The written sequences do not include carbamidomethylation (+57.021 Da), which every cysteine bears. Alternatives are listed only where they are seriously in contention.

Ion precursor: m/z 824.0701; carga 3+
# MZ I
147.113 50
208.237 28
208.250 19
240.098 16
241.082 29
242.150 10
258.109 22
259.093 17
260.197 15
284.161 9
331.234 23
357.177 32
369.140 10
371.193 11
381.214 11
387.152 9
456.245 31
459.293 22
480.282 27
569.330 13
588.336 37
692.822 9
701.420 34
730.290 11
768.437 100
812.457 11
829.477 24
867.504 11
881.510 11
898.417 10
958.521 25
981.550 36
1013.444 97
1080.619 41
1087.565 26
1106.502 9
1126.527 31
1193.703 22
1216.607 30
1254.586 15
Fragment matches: y1 at 147.113, y2 at 260.197, y3 at 331.234, y4 at 459.293, y5 at 588.336, y6 at 701.420, y7 at 829.477, y8 at 958.521, y9 at 1087.565, y10 at 1216.607, b3 at 284.161, b4 at 381.214, b5 at 480.282, b9 at 898.417, b10 at 1013.444, b11 at 1126.527, b12 at 1254.586, y7-NH3 at 812.457, internal QE-H2O at 240.098, internal EE-H2O at 241.082, internal LQ at 242.150, internal QE at 258.109, internal EE at 259.093, internal QEE-H2O at 369.140, internal LQE at 371.193, internal QEE at 387.152
Peptide matches: {"VPSPVSSEDDLQEEEQLEQAIK": "near certain, 99%"}
Mods: none
Chemical formula: C104H168N26O43
Explained intensity: 62%
Cleavages seen: 16 of 21
From protein: Secretogranin-2 (Scg2, Q03517)
Protein's organism: Mus musculus
Observed mass: 2469.188 Da
Looks chimeric with: DIQVIVNVPPTVQAR [z=2] - b3 at 357.177, b4 at 456.245, b5 at 569.330, y7 at 768.437, y8 at 867.504, b8 at 881.510, y9 at 981.550, y10 at 1080.619, y11 at 1193.703

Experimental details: organism=Mus musculus. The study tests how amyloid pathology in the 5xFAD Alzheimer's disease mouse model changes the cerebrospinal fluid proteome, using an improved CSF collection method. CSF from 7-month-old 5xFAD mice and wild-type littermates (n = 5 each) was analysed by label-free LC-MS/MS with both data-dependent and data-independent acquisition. Recorded for this sample: material: cerebrospinal fluid. The protease used was trypsin. Acquired on Q Exactive HF with HCD.